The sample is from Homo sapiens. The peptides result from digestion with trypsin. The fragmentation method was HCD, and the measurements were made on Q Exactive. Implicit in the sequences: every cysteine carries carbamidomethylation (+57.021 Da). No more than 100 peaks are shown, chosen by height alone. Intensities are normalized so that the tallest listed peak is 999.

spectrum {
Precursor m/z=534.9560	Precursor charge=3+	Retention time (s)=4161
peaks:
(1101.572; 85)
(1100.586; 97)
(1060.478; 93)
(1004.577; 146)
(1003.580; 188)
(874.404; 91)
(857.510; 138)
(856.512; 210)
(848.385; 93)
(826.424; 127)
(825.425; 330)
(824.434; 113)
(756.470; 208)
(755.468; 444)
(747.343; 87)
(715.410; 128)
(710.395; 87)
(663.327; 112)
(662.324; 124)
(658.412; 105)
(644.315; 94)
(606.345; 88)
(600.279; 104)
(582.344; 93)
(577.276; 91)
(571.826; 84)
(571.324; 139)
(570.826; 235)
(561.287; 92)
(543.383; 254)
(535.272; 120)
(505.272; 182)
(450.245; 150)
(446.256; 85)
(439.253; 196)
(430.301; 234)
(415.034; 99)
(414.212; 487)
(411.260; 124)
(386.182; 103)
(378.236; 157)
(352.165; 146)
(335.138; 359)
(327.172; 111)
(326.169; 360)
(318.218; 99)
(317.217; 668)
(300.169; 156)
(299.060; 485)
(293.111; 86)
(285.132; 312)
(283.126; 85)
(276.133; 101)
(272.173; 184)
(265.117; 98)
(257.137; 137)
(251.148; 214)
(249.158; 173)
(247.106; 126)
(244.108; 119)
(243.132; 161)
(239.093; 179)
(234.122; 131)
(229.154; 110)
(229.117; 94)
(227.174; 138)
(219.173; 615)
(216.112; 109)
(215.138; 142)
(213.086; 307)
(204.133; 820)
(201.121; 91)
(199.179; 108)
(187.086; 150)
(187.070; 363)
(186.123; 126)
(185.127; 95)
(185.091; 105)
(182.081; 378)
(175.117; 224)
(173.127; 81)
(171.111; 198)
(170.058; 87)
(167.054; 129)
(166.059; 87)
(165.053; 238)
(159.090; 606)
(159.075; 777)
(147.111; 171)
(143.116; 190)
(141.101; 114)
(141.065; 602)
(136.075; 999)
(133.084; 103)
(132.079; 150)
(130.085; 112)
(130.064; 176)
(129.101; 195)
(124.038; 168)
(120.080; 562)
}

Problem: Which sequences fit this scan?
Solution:
- GEYIHFTPDLLLGK | 99%

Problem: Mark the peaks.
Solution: 147.111 y1, 204.133 y2, 317.217 y3, 430.301 y4, 543.383 y5, 658.412 y6, 755.468 y7, 378.236 y7++, 856.512 y8, 1003.580 y9, 570.826 y10++, 187.070 b2, 600.279 b5, 747.343 b6, 848.385 b7, 1060.478 b9, 129.101 y1-H2O, 130.085 y1-NH3, 186.123 y2-H2O, 159.075 a2, 326.169 internal PDL, 386.182 internal HFT, 414.212 internal YIH, 439.253 internal PDLL, 120.080 imm F, 136.075 imm Y, 318.218 y3 iso1, 327.172 internal PDL iso1, 571.324 y10++ iso1, 571.826 y10++ iso2, 756.470 y7 iso1, 857.510 y8 iso1, 1004.577 y9 iso1

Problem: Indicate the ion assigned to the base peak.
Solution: m/z: 136.075 | Ion: imm Y | Description: the immonium ion of tyrosine

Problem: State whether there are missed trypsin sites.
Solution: Zero.

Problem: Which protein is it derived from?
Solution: Calcium-activated chloride channel regulator 4 (CLCA4, Q14CN2), residues 128 to 141.